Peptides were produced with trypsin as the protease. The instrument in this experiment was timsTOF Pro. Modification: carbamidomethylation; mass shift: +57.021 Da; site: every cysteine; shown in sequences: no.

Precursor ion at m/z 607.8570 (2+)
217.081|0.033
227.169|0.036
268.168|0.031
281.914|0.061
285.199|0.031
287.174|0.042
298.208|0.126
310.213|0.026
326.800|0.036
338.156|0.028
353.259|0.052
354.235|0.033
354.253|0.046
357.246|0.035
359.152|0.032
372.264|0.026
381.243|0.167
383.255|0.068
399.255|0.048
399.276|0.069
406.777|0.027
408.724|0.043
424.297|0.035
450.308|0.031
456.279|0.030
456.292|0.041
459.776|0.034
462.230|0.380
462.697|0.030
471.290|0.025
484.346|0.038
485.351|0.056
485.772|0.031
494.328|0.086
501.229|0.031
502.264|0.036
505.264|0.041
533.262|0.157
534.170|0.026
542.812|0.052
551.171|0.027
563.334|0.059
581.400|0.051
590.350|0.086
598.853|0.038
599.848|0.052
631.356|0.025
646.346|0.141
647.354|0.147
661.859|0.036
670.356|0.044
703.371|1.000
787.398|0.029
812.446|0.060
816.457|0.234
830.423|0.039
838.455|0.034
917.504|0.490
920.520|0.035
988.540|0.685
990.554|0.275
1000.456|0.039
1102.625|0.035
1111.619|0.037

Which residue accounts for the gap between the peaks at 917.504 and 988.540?
The separation is 71.036, consistent with alanine (A) at residue mass 71.037.

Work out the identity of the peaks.
internal-SE at 217.081; b3 at 298.208; internal-ASEA at 359.152; b4-H2O at 381.243; b4 at 399.255; y4 at 462.230; y10-H2O++ at 485.772; b5-H2O at 494.328; y5 at 533.262; y11-NH3++ at 542.812; prec-H2O++ at 598.853; y6 at 646.346; y7 at 703.371; y8 at 816.457; y9 at 917.504; y10 at 988.540

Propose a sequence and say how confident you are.
- LLATLGLASEAR 0.99

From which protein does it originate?
ABC transporter ATP-binding protein (CCNA_00881, A0A0H3C816), residues 122 to 133.

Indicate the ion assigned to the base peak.
At m/z 703.371 the ion is y7, which denotes the last 7 residues (GLASEAR), charge 1+.

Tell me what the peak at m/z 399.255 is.
m/z 399.255 represents b4, namely the first 4 residues (LLAT), charge 1+.